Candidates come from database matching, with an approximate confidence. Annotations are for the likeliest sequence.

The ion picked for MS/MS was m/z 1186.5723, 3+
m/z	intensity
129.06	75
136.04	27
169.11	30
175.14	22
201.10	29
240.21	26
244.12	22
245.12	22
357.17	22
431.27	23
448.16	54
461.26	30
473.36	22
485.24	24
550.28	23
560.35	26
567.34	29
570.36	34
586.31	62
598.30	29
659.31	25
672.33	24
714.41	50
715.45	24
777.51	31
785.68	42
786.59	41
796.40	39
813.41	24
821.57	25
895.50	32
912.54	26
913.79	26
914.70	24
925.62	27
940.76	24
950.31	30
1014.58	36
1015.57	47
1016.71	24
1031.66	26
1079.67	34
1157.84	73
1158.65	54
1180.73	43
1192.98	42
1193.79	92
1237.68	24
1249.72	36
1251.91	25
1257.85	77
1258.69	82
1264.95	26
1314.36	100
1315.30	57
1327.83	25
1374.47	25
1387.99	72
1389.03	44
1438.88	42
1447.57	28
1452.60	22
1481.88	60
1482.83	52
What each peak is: 461.26 is y4; 560.35 is y5 +V; 659.31 is y6 +V; 1014.58 is y9 +RAQ; 1258.69 is y11 +ED; 821.57 is y15++; 913.79 is y17++ +GQ; 1079.67 is y20++ +EMA; 1157.84 is y22++ +GV; 1192.98 is y23++ +A; 1257.85 is y24++ +E; 1314.36 is y25++ +L; 1387.99 is y26++ +F; 925.62 is y26+++; 1481.88 is y28++ +ST; 448.16 is b4; 129.06 is y1-H2O; 357.17 is y3-NH3; 431.27 is b4-NH3
Shortlist:
#1 FGQDFSTFLEAGVEMAGQAPSQEDRAQVVSNLK isolated at M+1, 80%
#2 FGQDFSTFLEAGVEMAGQ(deam)APSQEDRAQVVSNLK, 5%
Source protein: Talin-1 (TLN1, Q9Y490)
Position in protein: 1274-1306
Taxon: Homo sapiens
Observed mass: 3556.695 Da (M+1 peak)

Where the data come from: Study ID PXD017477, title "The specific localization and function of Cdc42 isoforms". The sample was taken from Homo sapiens. Recorded for this sample: strain: HEK; material: cell lysate; extract: GFP-Trap immunoprecipitation, on-bead trypsin/LysC digest; time: 2 days after transfection. Digestion of the proteins employed trypsin. MS/MS on Orbitrap Fusion, fragmentation by HCD. Fragment m/z values are accurate only to about 0.5.